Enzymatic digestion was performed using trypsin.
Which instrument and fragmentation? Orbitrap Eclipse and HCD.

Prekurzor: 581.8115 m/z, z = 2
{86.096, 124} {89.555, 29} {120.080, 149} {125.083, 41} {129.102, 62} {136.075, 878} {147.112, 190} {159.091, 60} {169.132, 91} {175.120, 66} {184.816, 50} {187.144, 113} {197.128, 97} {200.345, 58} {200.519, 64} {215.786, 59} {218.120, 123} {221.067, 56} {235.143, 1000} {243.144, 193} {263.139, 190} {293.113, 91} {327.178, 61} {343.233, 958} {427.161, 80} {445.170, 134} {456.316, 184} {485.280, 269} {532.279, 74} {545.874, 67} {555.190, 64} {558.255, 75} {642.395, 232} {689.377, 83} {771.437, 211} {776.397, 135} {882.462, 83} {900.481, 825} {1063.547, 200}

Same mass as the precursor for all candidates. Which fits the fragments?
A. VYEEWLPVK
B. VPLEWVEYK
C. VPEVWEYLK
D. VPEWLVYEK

Choice A (VYEEWLPVK). Matches (b and y ions) = 9 for A, 4 for B, 4 for C and 4 for D.

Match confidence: confident
Marked peaks:
235.143,a2
343.233,y3
136.075,Imm-Y
900.481,y7
642.395,y5
771.437,y6
1063.547,y8
147.112,y1
263.139,b2
456.316,y4
445.170,internal EEW
86.096,Imm-L/I
197.128,internal PV
169.132,internal PV-CO
293.113,internal YE
882.462,y7-H2O
427.161,internal EEW-H2O
558.255,internal EEWL
532.279,y8++
129.102,y1-H2O
159.091,Imm-W